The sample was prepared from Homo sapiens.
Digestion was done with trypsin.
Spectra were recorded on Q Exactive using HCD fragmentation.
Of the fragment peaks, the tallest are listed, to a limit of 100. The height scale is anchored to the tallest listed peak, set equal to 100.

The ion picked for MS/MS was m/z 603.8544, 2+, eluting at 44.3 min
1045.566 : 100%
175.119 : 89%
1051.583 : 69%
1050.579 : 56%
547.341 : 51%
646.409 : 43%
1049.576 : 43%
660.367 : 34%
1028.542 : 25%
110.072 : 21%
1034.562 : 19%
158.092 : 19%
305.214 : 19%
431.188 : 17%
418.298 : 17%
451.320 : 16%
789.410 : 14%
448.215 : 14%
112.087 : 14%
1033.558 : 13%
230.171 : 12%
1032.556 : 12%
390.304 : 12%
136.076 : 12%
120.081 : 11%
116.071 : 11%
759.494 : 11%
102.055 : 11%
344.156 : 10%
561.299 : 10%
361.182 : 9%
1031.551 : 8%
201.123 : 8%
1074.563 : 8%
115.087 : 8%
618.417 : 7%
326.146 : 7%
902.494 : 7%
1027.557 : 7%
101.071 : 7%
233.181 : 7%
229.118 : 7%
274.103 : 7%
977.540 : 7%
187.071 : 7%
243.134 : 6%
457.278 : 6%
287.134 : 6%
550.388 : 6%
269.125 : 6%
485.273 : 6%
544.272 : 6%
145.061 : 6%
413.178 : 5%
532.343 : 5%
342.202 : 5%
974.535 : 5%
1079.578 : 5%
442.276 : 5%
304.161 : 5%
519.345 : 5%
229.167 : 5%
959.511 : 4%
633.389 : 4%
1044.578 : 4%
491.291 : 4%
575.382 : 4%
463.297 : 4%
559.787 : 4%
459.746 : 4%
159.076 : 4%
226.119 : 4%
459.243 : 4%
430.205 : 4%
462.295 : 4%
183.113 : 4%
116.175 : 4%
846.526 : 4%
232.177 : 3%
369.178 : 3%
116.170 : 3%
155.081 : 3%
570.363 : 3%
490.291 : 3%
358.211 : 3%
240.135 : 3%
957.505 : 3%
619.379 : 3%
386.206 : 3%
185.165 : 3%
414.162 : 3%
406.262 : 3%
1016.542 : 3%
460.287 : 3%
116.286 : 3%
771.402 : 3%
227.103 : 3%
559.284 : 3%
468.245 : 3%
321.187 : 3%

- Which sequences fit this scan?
  (tmtpro)-LEVISGER - 0.85; else (tmtpro)-LEVLSGER - 0.15
Mass alone cannot separate the I and L versions.

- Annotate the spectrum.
  102.055 -> immonium E | 112.087 -> immonium R-NH3 | 158.092 -> y1-NH3 | 175.119 -> y1 | 274.103 -> internal-SGE | 287.134 -> y2-NH3 | 304.161 -> y2 | 305.214 -> tag ion | 342.202 -> internal-EVI | 344.156 -> y3-NH3 | 361.182 -> y3 | 386.206 -> y7-H2O²⁺ | 390.304 -> a1 | 418.298 -> b1 | 430.205 -> y4-H2O | 431.188 -> y4-NH3 | 448.215 -> y4 | 519.345 -> a2 | 544.272 -> y5-NH3 | 547.341 -> b2 | 561.299 -> y5 | 618.417 -> a3 | 646.409 -> b3 | 660.367 -> y6 | 759.494 -> b4 | 771.402 -> y7-H2O | 789.410 -> y7 | 846.526 -> b5

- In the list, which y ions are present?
  y1, y2, y3, y4, y5, y6 and y7.

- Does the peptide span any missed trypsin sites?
  No, none.